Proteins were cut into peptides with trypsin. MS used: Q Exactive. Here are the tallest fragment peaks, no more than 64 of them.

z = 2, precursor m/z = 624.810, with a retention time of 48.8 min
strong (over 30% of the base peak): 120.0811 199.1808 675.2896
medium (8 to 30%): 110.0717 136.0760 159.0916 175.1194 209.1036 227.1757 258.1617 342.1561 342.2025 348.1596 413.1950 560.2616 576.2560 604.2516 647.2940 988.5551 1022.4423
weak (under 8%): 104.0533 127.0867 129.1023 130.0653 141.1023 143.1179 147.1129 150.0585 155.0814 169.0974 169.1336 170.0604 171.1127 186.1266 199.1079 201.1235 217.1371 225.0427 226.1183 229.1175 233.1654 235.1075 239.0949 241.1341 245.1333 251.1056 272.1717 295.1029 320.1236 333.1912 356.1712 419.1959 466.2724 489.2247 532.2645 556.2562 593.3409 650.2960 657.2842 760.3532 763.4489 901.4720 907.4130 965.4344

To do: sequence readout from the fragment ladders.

The precursor ion (m/z 624.810, charge 2+) has a neutral mass of 1247.605 Da.

Starting from water plus a proton (19.018), the y series reads from the C-terminus:
y1 150.0585: +131.0407 = M
y2 251.1056: +101.0471 = T
y3 348.1596: +97.0540 = P
y4 419.1959: +71.0363 = A
y5 556.2562: +137.0603 = H
y7 760.3532: +204.0970 = perhaps F + G (order unknown)
y8 907.4130: +147.0598 = F
y9 1022.4423: +115.0293 = D
Final y -> MH+: 226.17 = a mass that would fit L/I + L/I

Series: b; read from: N-terminus; start: a proton (1.007):
b2 227.1757: +226.1684 = a mass that would fit L/I + L/I
b3 342.2025: +115.0268 = D

Reading, N- to C-terminus: <gap 226.1684>DF<gap 204.0970>HAPTM (unresolved stretches are given as masses).

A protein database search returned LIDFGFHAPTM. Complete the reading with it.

226.1684 Da is LI, whose residues add up to 226.168.
204.0970 Da is GF, whose residues add up to 204.090.
Calculated mass 1247.601 Da; observed 1247.605 Da.

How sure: secure, 99%
Interpreted peaks:
  104.0533 imm. M
  110.0717 imm. H
  120.0811 imm. F
  141.1023 int. AP-CO
  150.0585 y_1
  169.0974 int. AP
  171.1127 int. PT-CO
  199.1079 int. PT
  199.1808 a_2
  201.1235 int. ID-CO
  209.1036 int. HA
  227.1757 b_2
  229.1175 int. ID
  251.1056 y_2
  320.1236 int. DFG
  342.1561 int. GFH
  342.2025 b_3
  348.1596 y_3
  356.1712 int. FHA
  413.1950 int. GFHA
  419.1959 y_4
  489.2247 int. FGFH
  556.2562 y_5
  760.3532 y_7
  907.4130 y_8
  1022.4423 y_9